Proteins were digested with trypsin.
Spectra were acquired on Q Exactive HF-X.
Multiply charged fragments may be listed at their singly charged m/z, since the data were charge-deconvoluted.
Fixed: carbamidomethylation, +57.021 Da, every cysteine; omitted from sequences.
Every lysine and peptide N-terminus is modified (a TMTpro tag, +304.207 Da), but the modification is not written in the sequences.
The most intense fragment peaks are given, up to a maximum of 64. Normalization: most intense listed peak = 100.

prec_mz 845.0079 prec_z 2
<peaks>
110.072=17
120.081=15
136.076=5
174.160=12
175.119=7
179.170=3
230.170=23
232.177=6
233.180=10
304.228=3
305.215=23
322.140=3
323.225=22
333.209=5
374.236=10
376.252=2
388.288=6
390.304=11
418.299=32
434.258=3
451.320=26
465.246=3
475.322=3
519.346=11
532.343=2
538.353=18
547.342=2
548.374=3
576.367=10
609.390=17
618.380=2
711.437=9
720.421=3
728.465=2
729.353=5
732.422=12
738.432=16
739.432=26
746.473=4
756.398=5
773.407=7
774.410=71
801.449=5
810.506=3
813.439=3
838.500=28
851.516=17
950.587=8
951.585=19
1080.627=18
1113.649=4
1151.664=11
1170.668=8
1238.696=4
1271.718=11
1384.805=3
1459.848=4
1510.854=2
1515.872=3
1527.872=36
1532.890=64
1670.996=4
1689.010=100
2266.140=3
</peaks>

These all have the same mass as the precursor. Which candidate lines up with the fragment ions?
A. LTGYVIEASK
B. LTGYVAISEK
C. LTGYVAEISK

Candidate A, LTGYVIEASK.

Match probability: 99%
Matched peaks:
precursor+ 1689.010
b1+ 418.299
b5+ 838.500
b4+ 739.432
y1+ 451.320
intact tag 305.215
b6+ 951.585
b7+ 1080.627
y2+ 538.353
y5+ 851.516
y3+ 609.390
y4+ 738.432
b8+ 1151.664
a1+ 390.304
y9+ 1271.718
b2+ 519.346
b3+ 576.367
a4+ 711.437
y6+ 950.587
y8+ 1170.668
Y immonium 136.076
b9+ 1238.696
y7+ 1113.649
y4-H2O+ 720.421
a3+ 548.374
a5+ 810.506
internal-TGY 322.140